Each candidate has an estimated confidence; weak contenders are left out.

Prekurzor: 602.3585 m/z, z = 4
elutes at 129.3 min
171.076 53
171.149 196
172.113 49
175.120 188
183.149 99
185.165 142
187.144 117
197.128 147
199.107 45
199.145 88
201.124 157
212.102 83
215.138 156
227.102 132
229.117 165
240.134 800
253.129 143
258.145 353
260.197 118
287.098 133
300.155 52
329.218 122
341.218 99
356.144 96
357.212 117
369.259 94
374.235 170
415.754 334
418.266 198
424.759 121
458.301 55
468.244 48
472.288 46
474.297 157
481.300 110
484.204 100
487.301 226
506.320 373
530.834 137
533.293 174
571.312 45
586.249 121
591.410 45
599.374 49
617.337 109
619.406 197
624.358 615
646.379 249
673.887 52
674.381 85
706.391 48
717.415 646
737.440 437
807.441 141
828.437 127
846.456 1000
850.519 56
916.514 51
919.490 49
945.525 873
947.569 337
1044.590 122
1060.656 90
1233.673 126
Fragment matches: y1 = 175.120; y4 = 487.301; y5 = 624.358; y6 = 737.440; y7 = 850.519; y8 = 947.569; y8 2+ = 474.297; y11 = 1233.673; y11 2+ = 617.337; y12 2+ = 673.887; b3 = 369.259; b4 = 506.320; b5 = 619.406; b6 2+ = 374.235; b7 2+ = 424.759; b8 2+ = 481.300; b9 = 1060.656; b9 2+ = 530.834; y9-NH3 = 1044.590; b7-H2O 2+ = 415.754; b8-H2O 2+ = 472.288; a5 = 591.410; internal N[Deamidated]GN = 287.098
Putative IDs:
* RLVHLQTLVLN[Deamidated]GNPLLHAQLR [likely, 80%]
* RLVHLQTLVLNGN[Deamidated]PLLHAQLR [long shot, 15%]
These differ only in where the modification sits.
Protein: Protein flightless-1 homolog (Flii, Q9JJ28); Protein's organism: Mus musculus; Precursor neutral mass: 2405.405 Da

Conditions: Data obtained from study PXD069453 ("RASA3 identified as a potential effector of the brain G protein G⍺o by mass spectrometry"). The origin of the sample is Mus musculus. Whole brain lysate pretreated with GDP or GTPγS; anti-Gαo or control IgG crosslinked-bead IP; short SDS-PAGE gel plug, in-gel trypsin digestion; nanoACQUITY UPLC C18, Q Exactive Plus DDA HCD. Experimental condition: material: whole brain lysate immunoprecipitate; treatment: anti-Gαo IP, GDP; dose: 100 µM nucleotide; extract: gel plug in-gel tryptic digest. The digesting enzyme was trypsin. The measurements were made on Q Exactive Plus.